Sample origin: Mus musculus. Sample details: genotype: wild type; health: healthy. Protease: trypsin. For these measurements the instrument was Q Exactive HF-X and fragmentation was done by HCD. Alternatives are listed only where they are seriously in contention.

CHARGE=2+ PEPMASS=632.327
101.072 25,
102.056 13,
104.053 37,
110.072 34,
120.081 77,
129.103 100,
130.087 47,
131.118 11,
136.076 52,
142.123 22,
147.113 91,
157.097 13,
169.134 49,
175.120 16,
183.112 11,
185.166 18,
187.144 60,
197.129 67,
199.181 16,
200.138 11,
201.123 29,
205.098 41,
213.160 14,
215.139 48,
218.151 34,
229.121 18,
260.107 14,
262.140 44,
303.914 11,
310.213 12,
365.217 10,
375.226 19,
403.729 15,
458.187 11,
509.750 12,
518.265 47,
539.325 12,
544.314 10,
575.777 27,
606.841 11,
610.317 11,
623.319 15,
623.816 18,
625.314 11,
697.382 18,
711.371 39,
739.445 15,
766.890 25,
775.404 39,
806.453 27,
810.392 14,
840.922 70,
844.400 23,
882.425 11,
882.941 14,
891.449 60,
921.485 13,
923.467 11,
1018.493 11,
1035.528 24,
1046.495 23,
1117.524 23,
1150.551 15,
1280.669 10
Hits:
  LDNDGDRLFAK, probability 0.90
Modified residues: none | Formula: C54H86N16O19 | Calculated mass: 1262.6255 Da | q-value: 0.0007 | Protein's organism: Mus musculus
Ion assignments: y1-H2O (129.103), y1 (147.113), F immonium (120.081), y1-NH3 (130.087), y9 2+ (518.265), y2 (218.151), a2 (201.123), y7 (806.453), y10 2+ (575.777), y9 (1035.528), b9 (1046.495), b10 (1117.524), y6 2+ (375.226), b2 (229.121), p-NH3 2+ (623.816), p-H2O 2+ (623.319), y7 2+ (403.729), y10 (1150.551), y8 (921.485), y9-NH3 2+ (509.750), y2-H2O (200.138), y9-NH3 (1018.493), b4 (458.187), y3 (365.217)